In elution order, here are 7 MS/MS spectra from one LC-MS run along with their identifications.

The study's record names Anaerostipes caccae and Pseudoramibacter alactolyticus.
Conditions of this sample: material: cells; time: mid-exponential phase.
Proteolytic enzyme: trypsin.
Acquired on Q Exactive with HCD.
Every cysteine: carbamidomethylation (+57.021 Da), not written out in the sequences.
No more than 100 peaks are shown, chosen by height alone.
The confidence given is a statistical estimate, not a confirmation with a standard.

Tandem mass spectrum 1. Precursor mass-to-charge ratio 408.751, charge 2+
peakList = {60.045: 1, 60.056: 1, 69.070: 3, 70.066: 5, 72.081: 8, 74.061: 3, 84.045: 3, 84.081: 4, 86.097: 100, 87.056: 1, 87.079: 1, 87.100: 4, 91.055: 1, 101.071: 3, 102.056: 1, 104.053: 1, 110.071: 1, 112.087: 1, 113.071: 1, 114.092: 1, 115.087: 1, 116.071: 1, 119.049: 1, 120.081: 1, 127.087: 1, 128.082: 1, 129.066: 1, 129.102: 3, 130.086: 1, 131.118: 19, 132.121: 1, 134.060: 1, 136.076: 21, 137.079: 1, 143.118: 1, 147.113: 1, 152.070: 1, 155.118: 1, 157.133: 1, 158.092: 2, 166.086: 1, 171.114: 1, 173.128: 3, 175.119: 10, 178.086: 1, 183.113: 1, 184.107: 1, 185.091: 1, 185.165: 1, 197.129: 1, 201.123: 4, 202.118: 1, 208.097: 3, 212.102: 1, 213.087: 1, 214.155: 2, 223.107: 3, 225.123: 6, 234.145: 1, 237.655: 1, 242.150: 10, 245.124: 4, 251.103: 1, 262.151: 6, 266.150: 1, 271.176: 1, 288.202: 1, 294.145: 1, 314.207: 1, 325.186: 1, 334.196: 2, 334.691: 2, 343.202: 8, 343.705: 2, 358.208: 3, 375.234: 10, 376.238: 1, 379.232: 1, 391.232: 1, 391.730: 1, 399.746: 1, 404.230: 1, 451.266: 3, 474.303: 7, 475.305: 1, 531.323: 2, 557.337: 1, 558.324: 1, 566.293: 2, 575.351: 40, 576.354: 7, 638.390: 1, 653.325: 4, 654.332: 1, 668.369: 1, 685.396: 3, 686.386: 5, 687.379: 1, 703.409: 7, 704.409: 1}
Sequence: IQTVISR
Match probability: 99%
Also possible: none
Interpreted peaks:
ion	m/z
immonium S	60.045
immonium V	72.081
immonium T	74.061
immonium Q-NH3	84.045
immonium L/I	86.097
immonium L/I+i	87.100
immonium Q	101.071
immonium R-NH3	112.087
y1-NH3	158.092
internal TV-CO	173.128
y1	175.119
internal TV-H2O	183.113
internal TV	201.123
a2	214.155
b2-NH3	225.123
y4^2	237.655
b2	242.150
y2-NH3	245.124
y2	262.151
internal TVI	314.207
b3-H2O	325.186
y3-NH3	358.208
y3	375.234
y3+i	376.238
precursor-H2O^2	399.746
y4	474.303
y4+i	475.305
y5-H2O	557.337
y5-NH3	558.324
y5	575.351
y5+i	576.354
y6-H2O	685.396
y6-NH3	686.386
y6	703.409
y6+i	704.409

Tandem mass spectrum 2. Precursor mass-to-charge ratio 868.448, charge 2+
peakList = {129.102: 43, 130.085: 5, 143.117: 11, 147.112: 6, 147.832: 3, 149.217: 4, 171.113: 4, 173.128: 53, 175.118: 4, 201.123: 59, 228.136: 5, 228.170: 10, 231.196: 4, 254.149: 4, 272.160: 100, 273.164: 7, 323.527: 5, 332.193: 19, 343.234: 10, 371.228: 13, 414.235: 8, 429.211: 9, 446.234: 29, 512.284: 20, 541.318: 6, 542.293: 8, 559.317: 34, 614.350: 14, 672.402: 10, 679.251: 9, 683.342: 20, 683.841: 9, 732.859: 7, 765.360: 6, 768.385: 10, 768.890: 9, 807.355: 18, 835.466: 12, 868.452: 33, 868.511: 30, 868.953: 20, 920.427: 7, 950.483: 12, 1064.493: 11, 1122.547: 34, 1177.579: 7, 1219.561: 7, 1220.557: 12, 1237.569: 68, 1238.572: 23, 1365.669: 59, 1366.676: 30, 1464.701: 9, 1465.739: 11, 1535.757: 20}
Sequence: TVAVKDGDDYILNGQK
Match probability: 99%
Also possible: none
Interpreted peaks:
ion	m/z
y1-H2O	129.102
y1-NH3	130.085
internal VA-CO	143.117
y1	147.112
internal VA	171.113
a2	173.128
b2	201.123
internal LN	228.136
internal VK	228.170
b3-H2O	254.149
b3	272.160
b3+i	273.164
y3	332.193
a4	343.234
b4	371.228
internal AVKD	414.235
y4-NH3	429.211
y4	446.234
y5-NH3	542.293
y5	559.317
b6	614.350
y6	672.402
y12^2	683.342
y12^2+i	683.841
y13^2	732.859
y14^2	768.385
y14^2+i	768.890
y7	835.466
y8	950.483
b10	1064.493
y10	1122.547
b11	1177.579
y11-H2O	1219.561
y11-NH3	1220.557
y11	1237.569
y11+i	1238.572
y12	1365.669
y12+i	1366.676
y14	1535.757

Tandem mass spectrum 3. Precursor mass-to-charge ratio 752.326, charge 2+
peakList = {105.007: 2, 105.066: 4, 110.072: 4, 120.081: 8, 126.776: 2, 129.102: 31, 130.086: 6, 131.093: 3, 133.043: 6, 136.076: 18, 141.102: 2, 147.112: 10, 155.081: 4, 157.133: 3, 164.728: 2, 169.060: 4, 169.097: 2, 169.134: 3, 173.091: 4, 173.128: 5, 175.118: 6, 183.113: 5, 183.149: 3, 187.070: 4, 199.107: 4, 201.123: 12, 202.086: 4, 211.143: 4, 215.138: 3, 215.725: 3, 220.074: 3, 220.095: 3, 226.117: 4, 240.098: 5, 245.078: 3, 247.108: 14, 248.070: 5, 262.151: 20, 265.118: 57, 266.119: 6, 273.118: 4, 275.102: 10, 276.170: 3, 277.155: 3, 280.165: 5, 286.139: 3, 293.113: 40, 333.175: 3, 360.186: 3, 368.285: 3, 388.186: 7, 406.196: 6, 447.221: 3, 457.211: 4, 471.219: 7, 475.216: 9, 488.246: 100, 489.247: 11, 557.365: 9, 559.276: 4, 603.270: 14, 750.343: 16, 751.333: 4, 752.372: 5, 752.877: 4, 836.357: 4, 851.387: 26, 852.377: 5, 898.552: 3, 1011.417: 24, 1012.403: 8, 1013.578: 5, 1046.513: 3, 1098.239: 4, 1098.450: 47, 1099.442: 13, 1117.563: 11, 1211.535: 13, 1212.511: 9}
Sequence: EYLSCTFDPESR
Match probability: 99%
Also possible: none
Interpreted peaks:
ion	m/z
immonium F	120.081
immonium C(cam)	133.043
immonium Y	136.076
internal LS-CO	173.128
y1	175.118
internal LS-H2O	183.113
internal LS	201.123
internal SC-CO	220.074
internal SC	248.070
y2	262.151
a2	265.118
a2+i	266.119
b2-H2O	275.102
internal YL	277.155
b2	293.113
b3-H2O	388.186
b3	406.196
y4-NH3	471.219
b4-H2O	475.216
y4	488.246
y4+i	489.247
y5	603.270
y6	750.343
y7	851.387
y8	1011.417
y9	1098.450
y10	1211.535

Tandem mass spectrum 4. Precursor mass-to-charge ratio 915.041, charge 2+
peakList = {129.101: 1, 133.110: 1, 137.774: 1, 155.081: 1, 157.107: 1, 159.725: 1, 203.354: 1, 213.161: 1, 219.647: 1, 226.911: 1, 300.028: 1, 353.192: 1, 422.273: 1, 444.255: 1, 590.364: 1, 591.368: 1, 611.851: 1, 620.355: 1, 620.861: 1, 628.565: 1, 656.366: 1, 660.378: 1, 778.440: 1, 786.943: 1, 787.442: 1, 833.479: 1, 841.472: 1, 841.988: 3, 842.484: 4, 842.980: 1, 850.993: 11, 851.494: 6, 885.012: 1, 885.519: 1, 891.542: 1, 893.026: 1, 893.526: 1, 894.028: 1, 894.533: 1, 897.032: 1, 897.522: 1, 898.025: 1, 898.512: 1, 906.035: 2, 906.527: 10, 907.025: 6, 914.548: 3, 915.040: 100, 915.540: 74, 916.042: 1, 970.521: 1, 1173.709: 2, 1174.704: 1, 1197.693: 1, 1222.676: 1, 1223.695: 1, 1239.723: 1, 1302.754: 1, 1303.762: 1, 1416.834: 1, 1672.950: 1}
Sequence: RGVTLEGISGLRPAFKK
Match probability: 90%
Also possible: none
Interpreted peaks:
ion	m/z
y1-H2O	129.101
y3	422.273
internal PAFK	444.255
y5	590.364
y5+i	591.368
b12-NH3^2	611.851
b12^2	620.355
b12^2+i	620.861
b6	656.366
b13-NH3^2	660.378
b16-NH3^2	833.479
b16^2	841.988
b16^2+i	842.484
b16^2+2i	842.980
precursor-H2O^2	906.035
precursor-NH3^2	906.527
precursor-NH3^2+i	907.025
precursor^2	915.040
precursor^2+i	915.540
precursor^2+2i	916.042
b10	970.521
y11	1173.709
y11+i	1174.704
b12-NH3	1222.676
b12	1239.723
y12	1302.754
y12+i	1303.762
y16	1672.950

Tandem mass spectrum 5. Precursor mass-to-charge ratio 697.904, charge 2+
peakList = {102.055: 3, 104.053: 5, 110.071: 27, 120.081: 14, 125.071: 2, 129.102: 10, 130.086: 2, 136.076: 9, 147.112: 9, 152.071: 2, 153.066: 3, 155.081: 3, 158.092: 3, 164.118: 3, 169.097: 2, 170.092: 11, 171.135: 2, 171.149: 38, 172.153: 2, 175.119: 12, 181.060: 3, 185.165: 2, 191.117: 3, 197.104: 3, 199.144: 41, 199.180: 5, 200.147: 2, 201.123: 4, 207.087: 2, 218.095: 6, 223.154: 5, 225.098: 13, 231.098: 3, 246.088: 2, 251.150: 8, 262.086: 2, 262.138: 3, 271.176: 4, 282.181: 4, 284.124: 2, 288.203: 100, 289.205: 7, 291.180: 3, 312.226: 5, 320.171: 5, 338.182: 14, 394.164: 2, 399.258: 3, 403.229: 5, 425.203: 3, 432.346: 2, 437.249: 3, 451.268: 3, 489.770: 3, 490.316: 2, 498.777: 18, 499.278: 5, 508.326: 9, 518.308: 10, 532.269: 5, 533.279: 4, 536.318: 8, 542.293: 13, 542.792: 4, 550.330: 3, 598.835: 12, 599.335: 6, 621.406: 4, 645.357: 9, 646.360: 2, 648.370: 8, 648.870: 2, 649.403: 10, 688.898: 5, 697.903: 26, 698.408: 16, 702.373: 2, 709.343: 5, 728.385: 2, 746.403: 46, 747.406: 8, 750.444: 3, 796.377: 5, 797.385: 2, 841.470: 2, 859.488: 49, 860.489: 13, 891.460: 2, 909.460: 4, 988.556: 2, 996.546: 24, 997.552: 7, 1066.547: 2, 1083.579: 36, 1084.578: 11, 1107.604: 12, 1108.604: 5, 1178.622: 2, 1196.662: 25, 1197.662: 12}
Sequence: VVLSHLTLEDLR
Match probability: 99%
Also possible: none
Interpreted peaks:
ion	m/z
immonium E	102.055
immonium H	110.071
y1-NH3	158.092
a2	171.149
a2+i	172.153
y1	175.119
internal SH-CO	197.104
b2	199.144
b2+i	200.147
internal LS	201.123
internal SH-H2O	207.087
internal HL-CO	223.154
internal SH	225.098
internal HL	251.150
y2-NH3	271.176
y2	288.203
y2+i	289.205
b3	312.226
internal LSH-H2O	320.171
internal LSH	338.182
b4	399.258
y3	403.229
internal VLSH	437.249
internal LSHL	451.268
y8-H2O^2	489.770
y8^2	498.777
y8^2+i	499.278
a5	508.326
b5-H2O	518.308
y4	532.269
b5	536.318
y9^2	542.293
y9^2+i	542.792
y10^2	598.835
y10^2+i	599.335
a6	621.406
y5	645.357
y5+i	646.360
y11^2	648.370
y11^2+i	648.870
b6	649.403
precursor-H2O^2	688.898
precursor^2	697.903
precursor^2+i	698.408
y6	746.403
y6+i	747.406
b7	750.444
y7-H2O	841.470
y7	859.488
y7+i	860.489
y8	996.546
y8+i	997.552
y9-NH3	1066.547
y9	1083.579
y9+i	1084.578
b10	1107.604
b10+i	1108.604
y10	1196.662
y10+i	1197.662

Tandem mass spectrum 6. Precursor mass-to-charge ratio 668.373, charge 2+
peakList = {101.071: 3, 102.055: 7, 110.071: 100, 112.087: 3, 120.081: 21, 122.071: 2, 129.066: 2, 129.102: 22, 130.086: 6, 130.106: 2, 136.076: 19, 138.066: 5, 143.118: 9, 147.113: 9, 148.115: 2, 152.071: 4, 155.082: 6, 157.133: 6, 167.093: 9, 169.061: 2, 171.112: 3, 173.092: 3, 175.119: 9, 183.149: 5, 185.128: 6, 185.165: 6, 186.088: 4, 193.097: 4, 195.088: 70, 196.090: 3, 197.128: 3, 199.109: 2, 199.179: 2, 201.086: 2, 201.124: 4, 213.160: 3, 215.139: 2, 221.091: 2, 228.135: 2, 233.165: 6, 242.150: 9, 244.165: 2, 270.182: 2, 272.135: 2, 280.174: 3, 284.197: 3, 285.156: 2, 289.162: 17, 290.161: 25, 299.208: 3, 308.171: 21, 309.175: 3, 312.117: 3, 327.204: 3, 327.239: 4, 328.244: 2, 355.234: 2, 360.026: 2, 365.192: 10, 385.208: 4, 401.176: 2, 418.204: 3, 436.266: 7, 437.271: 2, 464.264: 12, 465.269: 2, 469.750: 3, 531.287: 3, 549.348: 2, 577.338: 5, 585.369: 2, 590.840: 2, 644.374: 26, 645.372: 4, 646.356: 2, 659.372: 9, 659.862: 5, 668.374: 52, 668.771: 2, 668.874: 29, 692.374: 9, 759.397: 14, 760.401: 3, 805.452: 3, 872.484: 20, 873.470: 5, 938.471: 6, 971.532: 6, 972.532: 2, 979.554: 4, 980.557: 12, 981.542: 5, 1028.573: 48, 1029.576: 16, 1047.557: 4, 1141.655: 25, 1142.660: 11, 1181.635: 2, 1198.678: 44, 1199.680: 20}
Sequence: HGIGVIDLIENR
Match probability: 99%
Also possible: none
Interpreted peaks:
ion	m/z
immonium E	102.055
immonium H	110.071
immonium R-NH3	112.087
internal GI-CO	143.118
a2	167.093
internal GI	171.112
y1	175.119
internal VI-CO	185.165
b2	195.088
b2+i	196.090
internal VI	213.160
internal GIG	228.135
internal IGV	270.182
y2-NH3	272.135
a3	280.174
y2	289.162
b3-H2O	290.161
b3	308.171
b3+i	309.175
internal GIGV	327.204
b4	365.192
internal GVID	385.208
y3-NH3	401.176
y3	418.204
a5	436.266
a5+i	437.271
b5	464.264
b5+i	465.269
y4	531.287
a6	549.348
b6	577.338
y11-H2O^2	590.840
y5	644.374
y5+i	645.372
precursor-H2O^2	659.372
precursor-NH3^2	659.862
precursor^2	668.374
precursor^2+i	668.874
b7	692.374
y6	759.397
y6+i	760.401
b8	805.452
y7	872.484
y9	1028.573
y9+i	1029.576
y10	1141.655
y10+i	1142.660
y11	1198.678
y11+i	1199.680

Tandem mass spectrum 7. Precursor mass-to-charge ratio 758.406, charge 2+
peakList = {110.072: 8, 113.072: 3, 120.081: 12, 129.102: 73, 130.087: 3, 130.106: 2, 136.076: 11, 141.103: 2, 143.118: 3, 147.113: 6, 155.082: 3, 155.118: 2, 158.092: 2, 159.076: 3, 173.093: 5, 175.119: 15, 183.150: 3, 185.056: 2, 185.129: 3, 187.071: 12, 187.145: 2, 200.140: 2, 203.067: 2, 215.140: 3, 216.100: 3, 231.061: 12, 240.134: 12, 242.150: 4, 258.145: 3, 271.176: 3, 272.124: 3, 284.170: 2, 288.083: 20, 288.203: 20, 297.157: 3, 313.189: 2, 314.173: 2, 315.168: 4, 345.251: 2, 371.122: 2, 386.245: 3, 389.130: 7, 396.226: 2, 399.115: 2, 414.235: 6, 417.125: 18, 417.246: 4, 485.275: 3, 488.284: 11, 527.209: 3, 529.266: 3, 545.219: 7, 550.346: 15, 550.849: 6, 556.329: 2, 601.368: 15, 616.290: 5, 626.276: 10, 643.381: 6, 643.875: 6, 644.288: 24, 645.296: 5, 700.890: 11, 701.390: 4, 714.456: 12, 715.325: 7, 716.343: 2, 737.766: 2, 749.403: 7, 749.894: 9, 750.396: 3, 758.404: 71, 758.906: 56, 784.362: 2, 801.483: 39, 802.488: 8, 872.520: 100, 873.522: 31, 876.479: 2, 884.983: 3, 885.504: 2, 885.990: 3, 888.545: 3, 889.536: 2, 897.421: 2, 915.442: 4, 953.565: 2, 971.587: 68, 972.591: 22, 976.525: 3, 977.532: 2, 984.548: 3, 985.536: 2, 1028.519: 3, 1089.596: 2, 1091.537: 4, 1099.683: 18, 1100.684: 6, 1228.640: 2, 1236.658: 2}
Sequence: DDGEKVASLIAELR
Match probability: 99%
Also possible: none
Interpreted peaks:
ion	m/z
y1-NH3	158.092
internal AS	159.076
y1	175.119
internal IA	185.129
internal GE	187.071
a2	203.067
b2	231.061
internal EK-H2O	240.134
internal EK	258.145
y2-NH3	271.176
b3	288.083
y2	288.203
internal GEK-H2O	297.157
internal IAE	314.173
internal GEK	315.168
a4	389.130
b4-H2O	399.115
internal GEKV	414.235
b4	417.125
y3	417.246
y4	488.284
b5-H2O	527.209
b5	545.219
y10^2	550.346
y10^2+i	550.849
y5	601.368
a6	616.290
b6-H2O	626.276
y12^2	643.381
b6	644.288
b6+i	645.296
y13^2	700.890
y13^2+i	701.390
y6	714.456
b7	715.325
precursor-H2O^2	749.403
precursor-NH3^2	749.894
precursor-NH3^2+i	750.396
precursor^2	758.404
precursor^2+i	758.906
y7	801.483
y7+i	802.488
y8	872.520
y8+i	873.522
b9	915.442
y9	971.587
y9+i	972.591
b10	1028.519
y10	1099.683
y10+i	1100.684